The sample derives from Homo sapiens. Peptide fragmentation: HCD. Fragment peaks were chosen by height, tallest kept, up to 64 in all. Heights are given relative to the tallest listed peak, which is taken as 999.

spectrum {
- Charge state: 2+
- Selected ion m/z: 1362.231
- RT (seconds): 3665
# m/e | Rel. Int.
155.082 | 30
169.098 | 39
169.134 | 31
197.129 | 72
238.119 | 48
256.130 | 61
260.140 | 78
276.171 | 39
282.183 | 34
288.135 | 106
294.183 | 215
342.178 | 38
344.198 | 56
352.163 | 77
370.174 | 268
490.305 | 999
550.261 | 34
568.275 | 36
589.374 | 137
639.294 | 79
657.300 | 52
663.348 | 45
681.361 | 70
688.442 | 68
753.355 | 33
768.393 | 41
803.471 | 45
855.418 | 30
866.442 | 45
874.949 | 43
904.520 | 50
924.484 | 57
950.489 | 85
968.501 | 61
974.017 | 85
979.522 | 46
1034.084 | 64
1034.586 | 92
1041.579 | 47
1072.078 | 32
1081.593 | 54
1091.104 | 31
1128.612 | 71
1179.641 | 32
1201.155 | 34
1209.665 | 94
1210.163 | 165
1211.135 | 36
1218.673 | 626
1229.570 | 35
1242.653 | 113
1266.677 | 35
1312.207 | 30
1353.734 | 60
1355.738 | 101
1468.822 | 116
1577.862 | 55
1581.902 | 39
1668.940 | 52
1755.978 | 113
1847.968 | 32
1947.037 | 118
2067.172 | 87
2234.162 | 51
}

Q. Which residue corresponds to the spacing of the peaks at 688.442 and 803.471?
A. The match is aspartate (D): gap 115.029, residue mass 115.027.

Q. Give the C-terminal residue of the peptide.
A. K, that is, lysine.

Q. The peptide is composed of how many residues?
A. The peptide has 25 residues.

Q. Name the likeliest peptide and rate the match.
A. TWPGTNPTLSSILLNSHTDVVPVFK - 99%

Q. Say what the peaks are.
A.
  155.082 int PG
  169.134 int VP-CO
  197.129 int VP
  238.119 int PGT-H2O
  256.130 int PGT
  260.140 a2
  276.171 y2-H2O
  288.135 b2
  294.183 y2
  344.198 int PVF
  370.174 int PGTN
  490.305 y4
  568.275 int PGTNPT
  589.374 y5
  639.294 b6-H2O
  657.300 b6
  688.442 y6
  803.471 y7
  904.520 y8
  1034.084 y19^2
  1034.586 y19^2 iso1
  1041.579 y9
  1091.104 y20^2
  1128.612 y10
  1209.665 y23-H2O^2
  1210.163 y23-NH3^2
  1218.673 y23^2
  1242.653 y11
  1355.738 y12
  1468.822 y13
  1581.902 y14
  1668.940 y15
  1755.978 y16
  2067.172 y19
  2234.162 b21

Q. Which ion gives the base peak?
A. The annotation at m/z 490.305 is y4, which stands for the last 4 residues (PVFK), charge 1+.

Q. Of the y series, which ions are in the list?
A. y2, y4, y5, y6, y7, y8, y9, y10, y11, y12, y13, y14, y15, y16, y19, y20 and y23.

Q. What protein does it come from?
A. Aminoacylase-1 (ACY1, Q03154), residues 64 to 88.

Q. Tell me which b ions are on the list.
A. b2, b6 and b21.